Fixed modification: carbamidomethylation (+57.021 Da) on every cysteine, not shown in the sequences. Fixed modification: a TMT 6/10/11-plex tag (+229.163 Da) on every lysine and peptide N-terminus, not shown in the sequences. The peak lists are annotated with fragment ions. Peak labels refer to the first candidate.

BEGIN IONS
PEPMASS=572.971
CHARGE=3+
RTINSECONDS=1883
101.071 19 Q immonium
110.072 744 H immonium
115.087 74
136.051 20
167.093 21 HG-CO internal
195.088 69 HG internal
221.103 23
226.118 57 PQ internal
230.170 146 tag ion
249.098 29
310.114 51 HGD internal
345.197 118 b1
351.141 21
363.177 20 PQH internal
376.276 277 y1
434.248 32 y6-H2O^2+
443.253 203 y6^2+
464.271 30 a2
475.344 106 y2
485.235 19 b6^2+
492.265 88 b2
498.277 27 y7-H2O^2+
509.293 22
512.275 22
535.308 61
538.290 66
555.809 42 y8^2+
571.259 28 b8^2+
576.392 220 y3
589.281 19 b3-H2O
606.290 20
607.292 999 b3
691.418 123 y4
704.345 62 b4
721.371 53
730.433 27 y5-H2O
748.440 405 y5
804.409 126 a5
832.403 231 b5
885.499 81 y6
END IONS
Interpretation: DFDPQHGDTVK
Match confidence: 0.99
Molecular formula: C70[13C]8H119N17[15N]2O24
Monoisotopic mass: 1715.8884 Da
Share of listed intensity explained: 91%
Cleavages seen: 10 of 10
From protein: Tyrosine-protein kinase HCK (Hck, P50545)
Protein positions: 184-194
Observed mass: 1715.891 Da

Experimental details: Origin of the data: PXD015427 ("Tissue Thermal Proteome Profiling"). Derived from Rattus norvegicus. Digestion of the proteins employed trypsin. Fragmentation by HCD; spectra measured on Q Exactive.